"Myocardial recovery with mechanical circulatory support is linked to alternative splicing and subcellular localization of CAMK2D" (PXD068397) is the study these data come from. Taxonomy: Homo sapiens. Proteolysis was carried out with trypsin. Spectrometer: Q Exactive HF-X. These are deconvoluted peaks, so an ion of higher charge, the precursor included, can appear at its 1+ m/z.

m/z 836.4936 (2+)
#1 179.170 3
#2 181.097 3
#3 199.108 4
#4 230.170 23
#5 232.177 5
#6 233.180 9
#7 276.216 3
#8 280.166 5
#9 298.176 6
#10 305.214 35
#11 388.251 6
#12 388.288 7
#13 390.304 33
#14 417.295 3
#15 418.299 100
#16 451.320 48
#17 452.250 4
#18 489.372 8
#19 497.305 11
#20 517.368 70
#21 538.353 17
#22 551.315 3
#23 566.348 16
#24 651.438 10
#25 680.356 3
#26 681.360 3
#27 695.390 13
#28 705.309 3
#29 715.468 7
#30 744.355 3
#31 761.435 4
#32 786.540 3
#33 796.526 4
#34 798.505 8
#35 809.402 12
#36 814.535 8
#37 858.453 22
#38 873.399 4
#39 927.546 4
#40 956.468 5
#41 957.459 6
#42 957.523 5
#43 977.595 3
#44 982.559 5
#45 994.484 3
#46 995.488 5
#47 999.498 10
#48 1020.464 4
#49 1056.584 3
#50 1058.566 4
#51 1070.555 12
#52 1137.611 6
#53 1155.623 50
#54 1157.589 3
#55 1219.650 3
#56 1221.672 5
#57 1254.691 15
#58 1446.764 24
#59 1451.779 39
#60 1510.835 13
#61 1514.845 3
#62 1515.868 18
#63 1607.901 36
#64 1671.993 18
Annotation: y1 +K(+304.21) = 451.320 | y2 +D = 566.348 | y3 +E = 695.390 | y4 +Y = 858.453 | y5 +V = 957.523 | y6 +T = 1058.566 | y7 +P = 1155.623 | y8 +V = 1254.691 | b1 +(+304.21)-I = 418.299 | b2 +V = 517.368 | b4 +PT = 715.468 | b5 +V = 814.535 | b6 +Y = 977.595 | b8 +ED = 1221.672 | y7-H2O = 1137.611 | b5-H2O = 796.526 | a1 = 390.304 | a2 = 489.372 | a5 = 786.540 | precursor = 1671.993 | int. PT-H2O = 181.097 | int. PT = 199.108 | int. VPT-H2O = 280.166 | int. VPT = 298.176 | int. PTVYED = 705.309 | cleaved tag = 305.214
ID: (+304.21)-IVPTVYEDK(+304.21)
Est. probability: 0.99
Mods: a TMTpro tag on the N-terminus and a TMTpro tag on K9
Chemical formula: C65[13C]14H128N12[15N]4O22
Mass error: -0.8 ppm
Bond coverage: 8 of 8
From protein: Endoplasmic reticulum-Golgi intermediate compartment protein 1 (ERGIC1, Q969X5)
Residues whose order the peaks leave open: none